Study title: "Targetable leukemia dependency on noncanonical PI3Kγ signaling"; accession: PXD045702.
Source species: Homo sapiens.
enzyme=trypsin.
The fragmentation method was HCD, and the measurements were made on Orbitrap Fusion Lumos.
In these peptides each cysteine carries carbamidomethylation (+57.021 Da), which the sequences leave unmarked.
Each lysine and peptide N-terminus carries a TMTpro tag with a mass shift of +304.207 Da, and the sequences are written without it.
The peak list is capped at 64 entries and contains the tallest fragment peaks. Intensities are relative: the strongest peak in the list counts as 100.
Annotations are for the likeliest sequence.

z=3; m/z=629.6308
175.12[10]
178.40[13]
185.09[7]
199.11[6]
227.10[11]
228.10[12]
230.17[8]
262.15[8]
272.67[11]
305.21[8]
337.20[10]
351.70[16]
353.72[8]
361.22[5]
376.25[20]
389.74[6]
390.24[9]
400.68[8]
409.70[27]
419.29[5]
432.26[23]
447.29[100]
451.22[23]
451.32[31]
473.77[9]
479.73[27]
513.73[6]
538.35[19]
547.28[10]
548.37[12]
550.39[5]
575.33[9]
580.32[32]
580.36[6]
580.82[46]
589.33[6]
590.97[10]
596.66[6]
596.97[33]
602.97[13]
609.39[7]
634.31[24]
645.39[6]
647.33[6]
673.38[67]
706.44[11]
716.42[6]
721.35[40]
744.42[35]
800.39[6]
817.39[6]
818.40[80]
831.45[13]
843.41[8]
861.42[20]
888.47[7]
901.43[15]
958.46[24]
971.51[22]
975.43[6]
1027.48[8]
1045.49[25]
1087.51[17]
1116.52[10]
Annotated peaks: 175.12 y1, 185.09 int(PS), 199.11 int(PE-CO), 227.10 int(PE), 262.15 y2, 305.21 whole tag, 361.22 y3, 376.25 b1, 409.70 y8++, 419.29 a2, 432.26 y4, 447.29 b2, 451.22 y9-H3PO4++, 479.73 y10-H3PO4++, 547.28 y5, 596.97 p-H3PO4+++, 634.31 y6, 645.39 a4, 673.38 b4, 716.42 a5, 721.35 y7, 744.42 b5, 800.39 y8-H2O, 818.40 y8, 831.45 b6, 888.47 b7, 901.43 y9-H3PO4, 958.46 y10-H3PO4, 971.51 b8-H3PO4, 1045.49 y11-H3PO4, 1116.52 y12-H3PO4
ID: AAPEASGT[Phospho]PSSDAVSR 99%
Molecular formula: C68[13C]7H125N20[15N]2O32P; Monoisotopic mass: 1885.8743 Da; Explained intensity: 64%; Bonds covered: 14 of 15; Protein: Coronin-1A (CORO1A, P31146); Residues: 417-432; Neutral mass: 1885.871 Da; Stretches of unproven order: P3-E4